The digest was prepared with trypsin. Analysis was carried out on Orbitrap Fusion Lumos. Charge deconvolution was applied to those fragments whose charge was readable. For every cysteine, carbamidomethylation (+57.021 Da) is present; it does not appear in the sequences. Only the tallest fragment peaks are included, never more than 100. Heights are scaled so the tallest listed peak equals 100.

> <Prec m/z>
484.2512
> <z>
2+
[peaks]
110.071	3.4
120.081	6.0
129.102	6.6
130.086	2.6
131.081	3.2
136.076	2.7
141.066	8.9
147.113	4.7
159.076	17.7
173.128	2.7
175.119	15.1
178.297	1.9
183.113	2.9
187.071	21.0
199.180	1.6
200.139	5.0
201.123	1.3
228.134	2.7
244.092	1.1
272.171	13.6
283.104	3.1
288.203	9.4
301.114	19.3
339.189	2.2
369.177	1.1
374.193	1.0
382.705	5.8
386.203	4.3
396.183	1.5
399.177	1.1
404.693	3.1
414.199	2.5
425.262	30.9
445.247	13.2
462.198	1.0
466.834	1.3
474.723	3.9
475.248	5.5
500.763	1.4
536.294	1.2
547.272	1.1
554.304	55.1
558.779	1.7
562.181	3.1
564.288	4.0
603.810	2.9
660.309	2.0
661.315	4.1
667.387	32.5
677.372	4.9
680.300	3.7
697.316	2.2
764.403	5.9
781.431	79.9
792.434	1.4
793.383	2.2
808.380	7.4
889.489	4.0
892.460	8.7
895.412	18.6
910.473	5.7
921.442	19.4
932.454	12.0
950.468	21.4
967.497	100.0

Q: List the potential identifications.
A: GENLEHLR - 0.99

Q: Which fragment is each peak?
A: 967.497 [precursor], 781.431 [y6], 554.304 [y4], 667.387 [y5], 425.262 [y3], 187.071 [b2], 301.114 [b3], 159.076 [a2], 175.119 [y1], 288.203 [y2], 892.460 [y7-H2O], 764.403 [y6-NH3], 382.705 [y6-NH3^2+], 910.473 [y7], 475.248 [precursor-H2O^2+], 200.139 [internal-NL-CO], 386.203 [a4], 680.300 [b6], 110.071 [H immonium], 283.104 [b3-H2O], 228.134 [internal-NL], 414.199 [b4], 793.383 [b7], 396.183 [b4-H2O], 536.294 [y4-H2O], 244.092 [internal-EN]

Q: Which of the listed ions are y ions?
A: y1, y2, y3, y4, y5, y6 and y7.

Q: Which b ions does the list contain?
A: b2, b3, b4, b6 and b7.

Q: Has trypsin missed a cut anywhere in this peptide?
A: No, none.

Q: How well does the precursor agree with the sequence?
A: Expected m/z 484.2514; deviation -0.5 ppm.